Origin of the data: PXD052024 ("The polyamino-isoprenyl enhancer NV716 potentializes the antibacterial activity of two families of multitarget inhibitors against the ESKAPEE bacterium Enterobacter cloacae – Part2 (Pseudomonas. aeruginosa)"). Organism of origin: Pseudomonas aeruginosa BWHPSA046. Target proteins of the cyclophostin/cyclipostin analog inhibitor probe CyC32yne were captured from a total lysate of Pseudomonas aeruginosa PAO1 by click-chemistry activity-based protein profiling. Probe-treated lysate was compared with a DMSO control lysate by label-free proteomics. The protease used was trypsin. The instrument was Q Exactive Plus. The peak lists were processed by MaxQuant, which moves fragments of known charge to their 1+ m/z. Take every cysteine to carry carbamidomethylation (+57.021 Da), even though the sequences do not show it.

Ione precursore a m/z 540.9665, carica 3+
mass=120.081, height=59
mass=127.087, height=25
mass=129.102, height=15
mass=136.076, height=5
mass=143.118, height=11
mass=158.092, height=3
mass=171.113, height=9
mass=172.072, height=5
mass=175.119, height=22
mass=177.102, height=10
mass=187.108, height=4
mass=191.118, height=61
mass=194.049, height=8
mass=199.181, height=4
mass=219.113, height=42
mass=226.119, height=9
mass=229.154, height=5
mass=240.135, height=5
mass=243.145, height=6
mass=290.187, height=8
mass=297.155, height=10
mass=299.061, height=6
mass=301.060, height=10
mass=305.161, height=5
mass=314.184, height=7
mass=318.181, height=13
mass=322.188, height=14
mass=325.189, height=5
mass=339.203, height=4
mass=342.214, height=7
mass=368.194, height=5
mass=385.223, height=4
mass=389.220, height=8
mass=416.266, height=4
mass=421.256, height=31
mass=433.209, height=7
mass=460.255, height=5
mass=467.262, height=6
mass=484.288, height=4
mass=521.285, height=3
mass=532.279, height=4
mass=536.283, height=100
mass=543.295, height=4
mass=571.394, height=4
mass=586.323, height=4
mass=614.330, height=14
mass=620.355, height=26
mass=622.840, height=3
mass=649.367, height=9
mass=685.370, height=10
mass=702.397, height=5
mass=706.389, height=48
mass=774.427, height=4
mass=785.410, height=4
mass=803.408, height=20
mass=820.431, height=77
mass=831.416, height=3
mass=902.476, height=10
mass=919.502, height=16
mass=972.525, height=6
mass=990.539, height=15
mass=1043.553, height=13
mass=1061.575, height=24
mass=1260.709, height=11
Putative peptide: AFVAK[Carbamyl]AAVNGIDVFR
Estimated confidence: good
Molecular formula: C74H117N21O20; Calculated monoisotopic mass: 1619.8784 Da; Error: -0.4 ppm; Bonds covered: 13 of 14
What each peak is: y4 536.283; y7 820.431; a2 191.118; imm(F) 120.081; y6 706.389; b2 219.113; y3 421.256; y10 1061.575; y1 175.119; y7-NH3 803.408; y8 919.502; y9 990.539; b6-NH3 614.330; y2 322.188; b3 318.181; VA-CO internal 143.118; y8-NH3 902.476; b7-NH3 685.370; y5 649.367; VA internal 171.113; b4 389.220; a3 290.187; VAK[Carbamyl] internal 342.214; AK[Carbamyl]A internal 314.184; AK[Carbamyl] internal 243.145; b10 972.525; y2-NH3 305.161; y8++ 460.255; NG internal 172.072; b7 702.397; y5++ 325.189; b5-NH3 543.295; AK[Carbamyl]AA internal 385.223; y1-NH3 158.092